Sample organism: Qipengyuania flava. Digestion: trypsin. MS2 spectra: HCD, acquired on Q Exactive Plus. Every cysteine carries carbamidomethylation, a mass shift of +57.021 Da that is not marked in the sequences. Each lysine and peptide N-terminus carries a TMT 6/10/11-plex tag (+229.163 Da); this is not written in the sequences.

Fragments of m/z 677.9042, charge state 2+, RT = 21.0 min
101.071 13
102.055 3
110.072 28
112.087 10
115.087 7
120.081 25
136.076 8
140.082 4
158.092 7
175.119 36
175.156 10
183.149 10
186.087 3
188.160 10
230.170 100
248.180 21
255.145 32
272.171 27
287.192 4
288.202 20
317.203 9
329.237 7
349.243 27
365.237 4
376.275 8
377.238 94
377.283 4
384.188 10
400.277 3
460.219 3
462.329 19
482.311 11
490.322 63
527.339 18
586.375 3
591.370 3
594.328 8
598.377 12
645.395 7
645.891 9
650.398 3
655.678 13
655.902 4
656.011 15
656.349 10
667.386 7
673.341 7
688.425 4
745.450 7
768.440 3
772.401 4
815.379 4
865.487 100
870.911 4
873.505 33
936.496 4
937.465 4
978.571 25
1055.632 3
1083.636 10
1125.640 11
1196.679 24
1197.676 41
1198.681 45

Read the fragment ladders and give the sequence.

The precursor has m/z 677.9042 and charge 2+, which gives a neutral mass of 1353.794 Da.

Reading the y ions from the C-terminus, with water plus a proton (19.018) as the start:
y1 175.119: +156.101 = R
y2 272.171: +97.052 = P
y4 482.311: +210.140 = a gap consistent with L/I + P
y6 667.386: +185.075 = a gap consistent with A + N, or G + Q
y7 768.440: +101.054 = T
y8 865.487: +97.047 = P
y9 978.571: +113.084 = L/I
What is left from the last y ion to MH+: 376.23 = F with the terminal +229.16

b series, N-terminal end first, starting from the mass of a proton (1.007):
b1 377.238: +376.231 = F with the terminal +229.16
b2 490.322: +113.084 = L/I
b4 688.425: +198.103 = a gap consistent with P + T
b5 745.450: +57.025 = G
b6 873.505: +128.055 = Q
b8 1083.636: +210.131 = a gap consistent with L/I + P
(MH+ - H2O) less the final b ion: 253.15 = a gap consistent with P + R

Result: FLPTGQ[gap 210.131]PR, incomplete where a mass is shown. I and L are not distinguished.

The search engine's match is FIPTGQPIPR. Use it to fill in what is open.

The gap of 210.131 is PI, calculated 210.137.
The peptide's calculated mass is 1353.797 Da.

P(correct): 99%
Assignments:
* 101.07 = imm(Q)
* 112.09 = imm(R-17)
* 120.08 = imm(F)
* 158.09 = y(1)-17
* 175.12 = y(1)
* 186.09 = int(GQ)
* 230.17 = whole tag
* 255.15 = y(2)-17
* 272.17 = y(2)
* 349.24 = a(1)
* 377.24 = b(1)
* 384.19 = int(PTGQ)
* 462.33 = a(2)
* 482.31 = y(4)
* 490.32 = b(2)
* 667.39 = y(6)
* 688.43 = b(4)
* 745.45 = b(5)
* 768.44 = y(7)
* 865.49 = y(8)
* 873.51 = b(6)
* 978.57 = y(9)
* 1083.64 = b(8)